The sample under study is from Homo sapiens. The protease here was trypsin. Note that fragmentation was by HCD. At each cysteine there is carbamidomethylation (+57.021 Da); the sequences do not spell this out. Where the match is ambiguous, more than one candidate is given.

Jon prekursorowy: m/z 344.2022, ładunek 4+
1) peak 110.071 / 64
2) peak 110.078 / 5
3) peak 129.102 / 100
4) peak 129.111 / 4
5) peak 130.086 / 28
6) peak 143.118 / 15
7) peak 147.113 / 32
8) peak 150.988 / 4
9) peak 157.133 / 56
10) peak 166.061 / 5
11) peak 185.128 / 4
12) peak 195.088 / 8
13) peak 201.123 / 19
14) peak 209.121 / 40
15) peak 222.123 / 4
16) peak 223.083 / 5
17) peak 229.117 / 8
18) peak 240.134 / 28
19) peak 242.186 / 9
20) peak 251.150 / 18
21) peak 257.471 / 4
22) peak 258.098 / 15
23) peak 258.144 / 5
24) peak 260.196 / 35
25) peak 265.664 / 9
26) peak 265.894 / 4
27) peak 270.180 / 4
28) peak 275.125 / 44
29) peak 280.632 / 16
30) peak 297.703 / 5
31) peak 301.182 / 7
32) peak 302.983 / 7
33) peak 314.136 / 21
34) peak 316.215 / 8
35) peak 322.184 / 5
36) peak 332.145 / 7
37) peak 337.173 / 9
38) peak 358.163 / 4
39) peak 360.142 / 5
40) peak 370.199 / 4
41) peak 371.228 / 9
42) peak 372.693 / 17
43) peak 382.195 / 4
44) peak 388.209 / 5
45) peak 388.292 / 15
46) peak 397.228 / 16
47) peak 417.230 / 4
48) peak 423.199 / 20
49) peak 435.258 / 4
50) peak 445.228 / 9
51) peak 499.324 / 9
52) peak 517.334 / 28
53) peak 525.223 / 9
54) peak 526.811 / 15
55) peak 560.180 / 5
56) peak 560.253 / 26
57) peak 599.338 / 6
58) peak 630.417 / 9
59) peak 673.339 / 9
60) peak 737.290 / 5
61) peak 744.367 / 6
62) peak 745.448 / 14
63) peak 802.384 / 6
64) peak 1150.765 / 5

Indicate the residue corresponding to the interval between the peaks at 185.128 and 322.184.
For a gap of 137.056, the match is histidine (H), with residue mass 137.059.

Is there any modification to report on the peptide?
No, none.

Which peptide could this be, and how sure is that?
* ALHHGIDLEKIK	99%

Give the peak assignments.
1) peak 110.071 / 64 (imm H)
2) peak 110.078 / 5 (unknown)
3) peak 129.102 / 100 (y(1)-H2O)
4) peak 129.111 / 4 (unknown)
5) peak 130.086 / 28 (y(1)-NH3)
6) peak 143.118 / 15 (unknown)
7) peak 147.113 / 32 (y(1))
8) peak 150.988 / 4 (unknown)
9) peak 157.133 / 56 (a(2))
10) peak 166.061 / 5 (unknown)
11) peak 185.128 / 4 (b(2))
12) peak 195.088 / 8 (unknown)
13) peak 201.123 / 19 (unknown)
14) peak 209.121 / 40 (unknown)
15) peak 222.123 / 4 (unknown)
16) peak 223.083 / 5 (unknown)
17) peak 229.117 / 8 (unknown)
18) peak 240.134 / 28 (unknown)
19) peak 242.186 / 9 (y(2)-H2O)
20) peak 251.150 / 18 (unknown)
21) peak 257.471 / 4 (unknown)
22) peak 258.098 / 15 (unknown)
23) peak 258.144 / 5 (unknown)
24) peak 260.196 / 35 (y(2))
25) peak 265.664 / 9 (unknown)
26) peak 265.894 / 4 (unknown)
27) peak 270.180 / 4 (unknown)
28) peak 275.125 / 44 (unknown)
29) peak 280.632 / 16 (unknown)
30) peak 297.703 / 5 (unknown)
31) peak 301.182 / 7 (unknown)
32) peak 302.983 / 7 (unknown)
33) peak 314.136 / 21 (unknown)
34) peak 316.215 / 8 (unknown)
35) peak 322.184 / 5 (b(3))
36) peak 332.145 / 7 (internal HHG)
37) peak 337.173 / 9 (unknown)
38) peak 358.163 / 4 (internal DLE)
39) peak 360.142 / 5 (unknown)
40) peak 370.199 / 4 (unknown)
41) peak 371.228 / 9 (internal LEK)
42) peak 372.693 / 17 (b(7)^2)
43) peak 382.195 / 4 (unknown)
44) peak 388.209 / 5 (internal LHH)
45) peak 388.292 / 15 (y(3))
46) peak 397.228 / 16 (y(10)^3)
47) peak 417.230 / 4 (unknown)
48) peak 423.199 / 20 (internal HGID)
49) peak 435.258 / 4 (unknown)
50) peak 445.228 / 9 (internal LHHG)
51) peak 499.324 / 9 (y(4)-H2O)
52) peak 517.334 / 28 (y(4))
53) peak 525.223 / 9 (unknown)
54) peak 526.811 / 15 (y(9)^2)
55) peak 560.180 / 5 (unknown)
56) peak 560.253 / 26 (unknown)
57) peak 599.338 / 6 (unknown)
58) peak 630.417 / 9 (y(5))
59) peak 673.339 / 9 (unknown)
60) peak 737.290 / 5 (unknown)
61) peak 744.367 / 6 (unknown)
62) peak 745.448 / 14 (y(6))
63) peak 802.384 / 6 (unknown)
64) peak 1150.765 / 5 (unknown)

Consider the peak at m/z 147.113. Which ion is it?
The peak at m/z 147.113 is y(1): the last residue (K), charge 1+.

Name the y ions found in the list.
y1, y2, y3, y4, y5, y6, y9 and y10.

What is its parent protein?
Aspartate--tRNA ligase, cytoplasmic (DARS1, P14868), residues 442 to 453.